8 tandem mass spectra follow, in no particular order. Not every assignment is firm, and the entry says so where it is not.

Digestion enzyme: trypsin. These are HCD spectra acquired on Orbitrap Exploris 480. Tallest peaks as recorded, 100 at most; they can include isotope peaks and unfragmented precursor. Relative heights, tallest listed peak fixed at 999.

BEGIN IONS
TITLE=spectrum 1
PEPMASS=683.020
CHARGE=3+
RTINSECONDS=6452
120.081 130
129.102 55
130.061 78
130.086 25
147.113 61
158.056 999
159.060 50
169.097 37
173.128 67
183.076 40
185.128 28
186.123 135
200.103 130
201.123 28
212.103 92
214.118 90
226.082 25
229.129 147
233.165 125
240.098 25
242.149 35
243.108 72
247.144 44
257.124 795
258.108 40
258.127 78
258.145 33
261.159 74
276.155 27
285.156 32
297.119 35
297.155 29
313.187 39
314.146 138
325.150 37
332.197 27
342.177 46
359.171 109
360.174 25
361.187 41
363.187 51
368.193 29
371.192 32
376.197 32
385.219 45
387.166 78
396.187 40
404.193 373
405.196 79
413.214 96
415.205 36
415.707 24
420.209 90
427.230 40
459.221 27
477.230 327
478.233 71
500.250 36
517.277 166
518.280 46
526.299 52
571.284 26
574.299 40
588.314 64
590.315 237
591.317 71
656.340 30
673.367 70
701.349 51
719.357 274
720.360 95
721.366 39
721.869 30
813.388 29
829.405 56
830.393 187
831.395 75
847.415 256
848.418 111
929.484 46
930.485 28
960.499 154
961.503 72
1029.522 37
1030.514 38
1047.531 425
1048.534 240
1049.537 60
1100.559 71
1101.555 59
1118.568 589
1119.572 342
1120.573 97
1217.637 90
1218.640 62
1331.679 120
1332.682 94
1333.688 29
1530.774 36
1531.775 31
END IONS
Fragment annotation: y1 = 147.113, y2 = 276.155, y3 = 363.187, y4 = 420.209, y5 = 477.230, y6 = 590.315, y7 = 719.357, y8 = 847.415, y9 = 960.499, y10 = 1047.531, y11 = 1118.568, y12 = 1217.637, y13 = 1331.679, y15 = 1530.774, b1 = 158.056, b2 = 257.124, b3 = 404.193, b4 = 517.277, b5 = 588.314, b8 = 929.484, y1-H2O = 129.102, y1-NH3 = 130.086, y2-H2O = 258.145, y5-H2O = 459.221, y7-H2O = 701.349, y8-H2O = 829.405, y8-NH3 = 830.393, y8-H2O++ = 415.205, y10-H2O = 1029.522, y10-NH3 = 1030.514, y11-H2O = 1100.559, b2-NH3 = 240.098, b3-NH3 = 387.166, b4-NH3 = 500.250, b5-NH3 = 571.284, b7-NH3 = 813.388, a1 = 130.061, a2 = 229.129, a3 = 376.197, internal-SL-CO = 173.128, internal-IA = 185.128, internal-NV-CO = 186.123, internal-AQ = 200.103, internal-SL = 201.123, internal-NV = 214.118, internal-FI-CO = 233.165, internal-LQ = 242.149, internal-QN = 243.108, internal-VF = 247.144, internal-QE = 258.108, internal-FI = 261.159, internal-NVA = 285.156, internal-IAQ = 313.187, internal-AQN = 314.146, internal-FIA = 332.197, internal-QNV = 342.177, internal-LQE = 371.192, internal-AQNV = 413.214, internal-IAQN = 427.230, F immonium = 120.081, b1 isotope = 159.060, b2 isotope = 258.127, b3 isotope = 405.196, y8-H2O++ isotope = 415.707, y5 isotope = 478.233, b4 isotope = 518.280, y6 isotope = 591.317, y7 isotope = 720.360, y7 2nd isotope = 721.366, y8-NH3 isotope = 831.395, y8 isotope = 848.418, b8 isotope = 930.485, y9 isotope = 961.503, y10 isotope = 1048.534, y10 2nd isotope = 1049.537, y11-H2O isotope = 1101.555, y11 isotope = 1119.572, y11 2nd isotope = 1120.573, y12 isotope = 1218.640, y13 isotope = 1332.682, y13 2nd isotope = 1333.688, y15 isotope = 1531.775
Peptide call: [Carbamyl]-NVFIAQNVASLQELGGSEK (85%)
Stretches of unproven order: none

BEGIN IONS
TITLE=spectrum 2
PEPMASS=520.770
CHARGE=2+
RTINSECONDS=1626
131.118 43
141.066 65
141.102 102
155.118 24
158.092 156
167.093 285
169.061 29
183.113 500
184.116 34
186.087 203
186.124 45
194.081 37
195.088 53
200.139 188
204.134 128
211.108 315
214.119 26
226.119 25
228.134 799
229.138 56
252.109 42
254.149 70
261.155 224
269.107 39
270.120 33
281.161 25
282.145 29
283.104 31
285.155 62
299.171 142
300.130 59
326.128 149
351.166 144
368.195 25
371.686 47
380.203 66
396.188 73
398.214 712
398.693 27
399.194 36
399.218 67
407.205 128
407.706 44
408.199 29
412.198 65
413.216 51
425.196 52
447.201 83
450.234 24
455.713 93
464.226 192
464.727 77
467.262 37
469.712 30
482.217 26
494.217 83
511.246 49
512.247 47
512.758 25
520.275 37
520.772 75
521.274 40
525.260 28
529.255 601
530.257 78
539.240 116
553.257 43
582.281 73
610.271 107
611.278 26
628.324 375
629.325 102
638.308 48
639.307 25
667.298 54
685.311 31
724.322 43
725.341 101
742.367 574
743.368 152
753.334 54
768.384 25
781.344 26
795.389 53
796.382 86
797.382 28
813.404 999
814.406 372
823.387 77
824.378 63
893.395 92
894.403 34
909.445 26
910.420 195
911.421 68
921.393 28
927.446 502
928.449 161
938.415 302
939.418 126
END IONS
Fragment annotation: y2 = 204.134, y3 = 398.214, y4 = 529.255, y5 = 628.324, y6 = 742.367, y6++ = 371.686, y7 = 813.404, y7++ = 407.205, y8 = 927.446, y8++ = 464.226, b2 = 228.134, b3 = 299.171, b4 = 413.216, y2-H2O = 186.124, y3-H2O = 380.203, y4-H2O = 511.246, y6-NH3 = 725.341, y7-NH3 = 796.382, y7-NH3++ = 398.693, y8-NH3 = 910.420, y8-NH3++ = 455.713, b2-NH3 = 211.108, b3-H2O = 281.161, b3-NH3 = 282.145, b4-NH3 = 396.188, a2 = 200.139, parent++ = 520.772, internal-NA-CO = 158.092, internal-NA = 186.087, internal-NV = 214.119, internal-H[Carbamidomethyl]G = 252.109, internal-ANV = 285.155, internal-NAN = 300.130, internal-MH[Carbamidomethyl] = 326.128, internal-VMH[Carbamidomethyl] = 425.196, internal-VMH[Carbamidomethyl]G = 482.217, internal-NVMH[Carbamidomethyl] = 539.240, b2 isotope = 229.138, y3 isotope = 399.218, y7++ isotope = 407.706, y8++ isotope = 464.727, parent++ isotope = 521.274, y4 isotope = 530.257, y5 isotope = 629.325, y6 isotope = 743.368, y7-NH3 isotope = 797.382, y7 isotope = 814.406, y8-NH3 isotope = 911.421, y8 isotope = 928.449
Peptide call: LNANVMH[Carbamidomethyl]GK (60%) or LNANVMHGK[Carbamidomethyl] (15%)
Too few site-determining ions to place the modification firmly.

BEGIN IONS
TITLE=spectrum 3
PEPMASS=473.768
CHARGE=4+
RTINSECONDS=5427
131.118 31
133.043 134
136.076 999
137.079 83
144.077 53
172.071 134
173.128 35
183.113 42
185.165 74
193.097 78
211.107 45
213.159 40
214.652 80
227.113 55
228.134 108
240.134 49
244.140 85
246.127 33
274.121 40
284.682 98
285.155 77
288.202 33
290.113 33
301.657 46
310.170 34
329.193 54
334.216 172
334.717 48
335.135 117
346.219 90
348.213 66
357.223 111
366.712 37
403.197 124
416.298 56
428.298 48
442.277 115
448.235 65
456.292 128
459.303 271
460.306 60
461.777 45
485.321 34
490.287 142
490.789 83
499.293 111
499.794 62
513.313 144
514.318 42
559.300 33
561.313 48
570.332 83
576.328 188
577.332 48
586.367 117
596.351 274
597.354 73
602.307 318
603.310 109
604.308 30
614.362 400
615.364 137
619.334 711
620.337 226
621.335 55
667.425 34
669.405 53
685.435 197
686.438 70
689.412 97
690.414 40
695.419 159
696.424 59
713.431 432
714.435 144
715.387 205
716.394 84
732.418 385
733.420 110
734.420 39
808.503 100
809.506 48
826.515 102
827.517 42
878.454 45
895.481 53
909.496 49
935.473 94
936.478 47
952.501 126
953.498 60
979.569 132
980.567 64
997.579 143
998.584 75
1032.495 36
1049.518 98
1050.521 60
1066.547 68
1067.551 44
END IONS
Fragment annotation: no assignments
Peptide call: unknown

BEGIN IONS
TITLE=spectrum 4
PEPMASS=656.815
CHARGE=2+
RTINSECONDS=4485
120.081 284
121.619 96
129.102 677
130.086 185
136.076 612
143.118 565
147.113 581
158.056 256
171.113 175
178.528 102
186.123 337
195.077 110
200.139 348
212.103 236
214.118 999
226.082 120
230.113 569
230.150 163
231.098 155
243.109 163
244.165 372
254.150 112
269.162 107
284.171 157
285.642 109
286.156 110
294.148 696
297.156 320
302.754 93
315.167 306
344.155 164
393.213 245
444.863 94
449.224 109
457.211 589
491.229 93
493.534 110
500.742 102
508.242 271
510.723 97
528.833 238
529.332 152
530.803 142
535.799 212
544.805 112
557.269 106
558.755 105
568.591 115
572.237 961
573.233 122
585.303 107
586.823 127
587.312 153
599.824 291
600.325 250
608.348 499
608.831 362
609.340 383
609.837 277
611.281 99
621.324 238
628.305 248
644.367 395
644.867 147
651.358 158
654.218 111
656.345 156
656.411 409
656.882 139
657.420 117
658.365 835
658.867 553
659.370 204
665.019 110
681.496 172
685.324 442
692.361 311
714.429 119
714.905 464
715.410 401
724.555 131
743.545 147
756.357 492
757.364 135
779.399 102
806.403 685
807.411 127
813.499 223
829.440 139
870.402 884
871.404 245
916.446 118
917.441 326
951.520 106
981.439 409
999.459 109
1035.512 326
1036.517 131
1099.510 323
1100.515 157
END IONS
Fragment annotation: y1 = 147.113, y2 = 294.148, y3 = 457.211, y4 = 572.237, y5 = 685.324, y6 = 756.357, y7 = 870.402, y9 = 1099.510, b2 = 214.118, b3 = 315.167, b5 = 557.269, b6 = 628.305, y1-H2O = 129.102, y1-NH3 = 130.086, y2-CH4SO = 230.150, y3-CH4SO = 393.213, y4-CH4SO = 508.242, y5-CH4SO = 621.324, y6-CH4SO = 692.361, y7-CH4SO = 806.403, y8-NH3 = 981.439, y9-CH4SO = 1035.512, b3-H2O = 297.156, b6-NH3 = 611.281, a2 = 186.123, internal-TQN = 344.155, Y immonium = 136.076, y6 isotope = 757.364, y7-CH4SO isotope = 807.411, y7 isotope = 871.404, y9-CH4SO isotope = 1036.517, y9 isotope = 1100.515
Peptide call: [Carbamyl]-GITQNALDYM[Oxidation]K (85%)
Stretches of unproven order: G1-I2

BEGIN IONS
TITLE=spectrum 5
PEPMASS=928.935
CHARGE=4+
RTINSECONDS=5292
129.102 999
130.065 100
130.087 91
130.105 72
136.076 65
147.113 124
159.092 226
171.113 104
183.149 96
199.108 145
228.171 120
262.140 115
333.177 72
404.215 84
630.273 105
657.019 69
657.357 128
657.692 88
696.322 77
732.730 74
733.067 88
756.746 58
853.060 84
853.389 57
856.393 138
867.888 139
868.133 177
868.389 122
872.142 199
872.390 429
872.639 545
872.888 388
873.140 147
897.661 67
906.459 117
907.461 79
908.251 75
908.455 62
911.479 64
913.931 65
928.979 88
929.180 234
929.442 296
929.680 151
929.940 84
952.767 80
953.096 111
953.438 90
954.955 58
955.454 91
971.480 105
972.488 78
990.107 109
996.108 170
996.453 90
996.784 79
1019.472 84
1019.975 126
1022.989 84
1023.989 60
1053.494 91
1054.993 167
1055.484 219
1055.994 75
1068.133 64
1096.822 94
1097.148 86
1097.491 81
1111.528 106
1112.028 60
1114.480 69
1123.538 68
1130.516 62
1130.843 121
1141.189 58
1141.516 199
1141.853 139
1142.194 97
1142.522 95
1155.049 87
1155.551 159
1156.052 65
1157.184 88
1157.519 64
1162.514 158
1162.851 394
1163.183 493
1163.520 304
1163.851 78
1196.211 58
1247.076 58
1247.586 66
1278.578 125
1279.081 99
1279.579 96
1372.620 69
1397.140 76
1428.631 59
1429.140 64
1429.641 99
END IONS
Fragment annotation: y1 = 147.113, y2 = 262.140, y3 = 333.177, y4 = 404.215, y6 = 696.322, y8 = 906.459, y9 = 1053.494, y15++ = 954.955, y16++ = 1019.472, y17++ = 1054.993, y18++ = 1111.528, y19++ = 1155.049, y21++ = 1278.578, y24++ = 1428.631, y24+++ = 952.767, y30+++ = 1162.514, y30++++ = 872.142, b2 = 228.171, b10 = 971.480, y1-H2O = 129.102, y1-NH3 = 130.087, y17-CH4SO++ = 1022.989, internal-PTSNTE = 630.273, Y immonium = 136.076, W immonium = 159.092, y1-H2O isotope = 130.105, y30++++ isotope = 872.390, y30++++ 2nd isotope = 872.639, y30++++ 3rd isotope = 872.888, y8 isotope = 907.461, y24+++ isotope = 953.096, y24+++ 2nd isotope = 953.438, y15++ isotope = 955.454, b10 isotope = 972.488, y16++ isotope = 1019.975, y18++ isotope = 1112.028, y19++ isotope = 1155.551, y19++ 2nd isotope = 1156.052, y30+++ isotope = 1162.851, y30+++ 2nd isotope = 1163.183, y30+++ 3rd isotope = 1163.520, y21++ isotope = 1279.081, y21++ 2nd isotope = 1279.579, y24++ isotope = 1429.140, y24++ 2nd isotope = 1429.641
Peptide call: KVPTSNTEGGWSC[Carbamidomethyl]SLAEYIRH[Carbamidomethyl]NDM[Oxidation]PIYEAADK (60%) or KVPTSNTEGGWSC[Carbamidomethyl]SLAEYIRHND[Carbamidomethyl]M[Oxidation]PIYEAADK (10%)
Too few site-determining ions to place the modification firmly.

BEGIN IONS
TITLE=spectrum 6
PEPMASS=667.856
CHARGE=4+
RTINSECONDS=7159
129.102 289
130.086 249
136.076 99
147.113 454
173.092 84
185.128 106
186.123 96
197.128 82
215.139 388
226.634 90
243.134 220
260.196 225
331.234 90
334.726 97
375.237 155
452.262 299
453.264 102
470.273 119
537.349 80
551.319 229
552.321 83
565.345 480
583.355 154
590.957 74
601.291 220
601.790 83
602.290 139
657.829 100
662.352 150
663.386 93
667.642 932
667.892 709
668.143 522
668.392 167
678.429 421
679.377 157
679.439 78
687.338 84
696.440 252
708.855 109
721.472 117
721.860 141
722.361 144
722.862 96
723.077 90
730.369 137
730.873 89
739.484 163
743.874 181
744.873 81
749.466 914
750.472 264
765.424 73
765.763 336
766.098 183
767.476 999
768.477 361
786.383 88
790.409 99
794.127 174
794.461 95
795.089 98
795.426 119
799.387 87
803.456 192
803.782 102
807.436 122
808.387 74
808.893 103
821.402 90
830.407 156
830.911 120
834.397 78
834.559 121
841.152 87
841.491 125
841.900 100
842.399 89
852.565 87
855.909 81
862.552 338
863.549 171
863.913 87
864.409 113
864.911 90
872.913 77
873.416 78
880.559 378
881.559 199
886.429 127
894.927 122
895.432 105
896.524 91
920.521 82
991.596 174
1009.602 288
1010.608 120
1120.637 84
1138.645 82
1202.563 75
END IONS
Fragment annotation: y1 = 147.113, y2 = 260.196, y3 = 331.234, y5 = 551.319, y6 = 679.377, y7 = 807.436, y8 = 920.521, y13++ = 730.369, y15++ = 830.407, y16++ = 894.927, b2 = 243.134, b4 = 470.273, b5 = 583.355, b6 = 696.440, b7 = 767.476, b8 = 880.559, b9 = 1009.602, b10 = 1138.645, y1-H2O = 129.102, y1-NH3 = 130.086, y6-NH3 = 662.352, y7-NH3 = 790.409, y13-NH3++ = 721.860, y15-H2O++ = 821.402, y16-NH3++ = 886.429, b4-H2O = 452.262, b4-H2O++ = 226.634, b5-H2O = 565.345, b6-H2O = 678.429, b7-H2O = 749.466, b7-H2O++ = 375.237, b8-H2O = 862.552, b9-H2O = 991.596, b10-H2O = 1120.637, a2 = 215.139, a7 = 739.484, a8 = 852.565, internal-AT = 173.092, internal-IA = 185.128, Y immonium = 136.076, b4-H2O isotope = 453.264, y5 isotope = 552.321, y13-NH3++ isotope = 722.361, y13-NH3++ 2nd isotope = 722.862, y13++ isotope = 730.873, b7-H2O isotope = 750.472, b7 isotope = 768.477, y15++ isotope = 830.911, b8-H2O isotope = 863.549, b8 isotope = 881.559, y16++ isotope = 895.432, b9 isotope = 1010.608
Peptide call: EIARLLALEEATLSTDLQQGYALK and a sodium ion in place of a proton (+21.982 Da), position not fixed by the fragments (90%)

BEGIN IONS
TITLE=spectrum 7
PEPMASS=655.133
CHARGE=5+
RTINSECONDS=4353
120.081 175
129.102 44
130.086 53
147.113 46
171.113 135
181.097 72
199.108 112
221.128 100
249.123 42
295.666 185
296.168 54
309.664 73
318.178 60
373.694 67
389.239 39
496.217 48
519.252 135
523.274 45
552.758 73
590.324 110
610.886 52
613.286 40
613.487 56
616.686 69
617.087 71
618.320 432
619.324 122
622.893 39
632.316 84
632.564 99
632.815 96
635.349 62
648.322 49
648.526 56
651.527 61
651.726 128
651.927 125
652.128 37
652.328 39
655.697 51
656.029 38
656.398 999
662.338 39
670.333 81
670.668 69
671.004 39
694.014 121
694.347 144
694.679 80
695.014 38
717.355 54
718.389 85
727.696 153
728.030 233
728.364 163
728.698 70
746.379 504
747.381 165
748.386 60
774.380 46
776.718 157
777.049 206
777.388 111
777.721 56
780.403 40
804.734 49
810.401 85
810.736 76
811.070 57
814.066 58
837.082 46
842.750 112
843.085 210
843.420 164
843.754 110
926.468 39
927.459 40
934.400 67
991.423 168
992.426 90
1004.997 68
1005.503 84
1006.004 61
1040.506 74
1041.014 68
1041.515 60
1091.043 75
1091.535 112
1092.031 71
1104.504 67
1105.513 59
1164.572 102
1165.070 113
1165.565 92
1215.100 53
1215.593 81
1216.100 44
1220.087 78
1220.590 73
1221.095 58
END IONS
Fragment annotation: y1 = 147.113, y5 = 523.274, y6 = 717.355, y7 = 774.380, y8 = 934.400, y9 = 991.423, y9++ = 496.217, y10 = 1104.504, y10++ = 552.758, y18++ = 1004.997, y18+++ = 670.333, y19++ = 1040.506, y19+++ = 694.014, y20++ = 1091.043, y20+++ = 727.696, y21++ = 1164.572, y21+++ = 776.718, y22++ = 1215.100, y22+++ = 810.401, y23+++ = 842.750, b5 = 519.252, b6 = 618.320, b6++ = 309.664, b7 = 746.379, b7++ = 373.694, b10 = 1091.535, b12++ = 632.316, y1-H2O = 129.102, y1-NH3 = 130.086, b9-H2O = 926.468, b9-NH3 = 927.459, a6 = 590.324, a7 = 718.389, parent-H2O^5 = 651.527, parent-NH3^5 = 651.726, internal-LG = 171.113, internal-PT-H2O = 181.097, internal-PT = 199.108, internal-TF-CO = 221.128, internal-TF = 249.123, F immonium = 120.081, b6 isotope = 619.324, b12++ isotope = 632.815, parent-NH3^5 isotope = 651.927, parent-NH3^5 2nd isotope = 652.128, parent-NH3^5 3rd isotope = 652.328, y18+++ isotope = 670.668, y18+++ 2nd isotope = 671.004, y19+++ isotope = 694.347, y19+++ 2nd isotope = 694.679, y19+++ 3rd isotope = 695.014, y20+++ isotope = 728.030, y20+++ 2nd isotope = 728.364, y20+++ 3rd isotope = 728.698, b7 isotope = 747.381, b7 2nd isotope = 748.386, y21+++ isotope = 777.049, y21+++ 2nd isotope = 777.388, y21+++ 3rd isotope = 777.721, y22+++ isotope = 810.736, y22+++ 2nd isotope = 811.070, y23+++ isotope = 843.085, y23+++ 2nd isotope = 843.420, y23+++ 3rd isotope = 843.754, y9 isotope = 992.426, y18++ isotope = 1005.503, y18++ 2nd isotope = 1006.004, y19++ isotope = 1041.014, y19++ 2nd isotope = 1041.515, y10 isotope = 1105.513, y21++ isotope = 1165.070, y21++ 2nd isotope = 1165.565, y22++ isotope = 1215.593, y22++ 2nd isotope = 1216.100
Peptide call: SSRTSVQPTFTASQYRALSVLGC[Carbamidomethyl]GH[Carbamidomethyl]TSSTK (35%)

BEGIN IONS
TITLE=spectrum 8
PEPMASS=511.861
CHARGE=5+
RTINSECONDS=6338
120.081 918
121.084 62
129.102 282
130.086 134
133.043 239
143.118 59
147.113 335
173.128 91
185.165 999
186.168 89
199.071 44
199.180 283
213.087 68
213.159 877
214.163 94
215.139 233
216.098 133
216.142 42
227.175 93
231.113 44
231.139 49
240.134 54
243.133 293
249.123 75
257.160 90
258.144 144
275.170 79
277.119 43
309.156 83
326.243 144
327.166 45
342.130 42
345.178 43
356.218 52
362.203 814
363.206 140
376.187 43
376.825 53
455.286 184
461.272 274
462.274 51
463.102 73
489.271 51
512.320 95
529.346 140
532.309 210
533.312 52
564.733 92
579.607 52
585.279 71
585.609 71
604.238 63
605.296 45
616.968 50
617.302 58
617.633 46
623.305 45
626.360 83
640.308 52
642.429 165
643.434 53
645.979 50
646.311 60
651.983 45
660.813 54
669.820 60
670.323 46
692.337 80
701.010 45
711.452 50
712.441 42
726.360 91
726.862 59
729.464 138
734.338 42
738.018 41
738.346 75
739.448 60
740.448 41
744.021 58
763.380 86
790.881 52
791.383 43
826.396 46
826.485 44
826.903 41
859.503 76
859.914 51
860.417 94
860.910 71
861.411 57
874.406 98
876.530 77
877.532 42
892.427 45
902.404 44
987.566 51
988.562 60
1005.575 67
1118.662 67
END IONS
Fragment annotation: y1 = 147.113, y2 = 275.170, y3 = 362.203, y4 = 461.272, y4++ = 231.139, y5 = 532.309, y6 = 692.337, y7 = 763.380, y8 = 892.427, y10++ = 564.733, y15+++ = 585.279, y18+++ = 701.010, y19+++ = 744.021, b2 = 213.159, b3 = 326.243, b4 = 455.286, y1-H2O = 129.102, y1-NH3 = 130.086, y2-H2O = 257.160, y2-NH3 = 258.144, y3-NH3 = 345.178, y8-H2O = 874.406, a2 = 185.165, internal-LI-CO = 199.180, internal-IE-CO = 215.139, internal-SQ = 216.098, internal-LI = 227.175, internal-IE = 243.133, internal-EF-CO = 249.123, internal-EF = 277.119, internal-LIE = 356.218, internal-LRLE = 512.320, F immonium = 120.081, C(cam) immonium = 133.043, F immonium isotope = 121.084, a2 isotope = 186.168, b2 isotope = 214.163, internal-IE-CO isotope = 216.142, y3 isotope = 363.206, y4 isotope = 462.274, y5 isotope = 533.312, y15+++ isotope = 585.609
Peptide call: VLIEFSLLRLENPDEAC[Carbamidomethyl]AVSQK, carrying an aluminium ion in place of three protons (+23.958 Da) at an undetermined site (90%)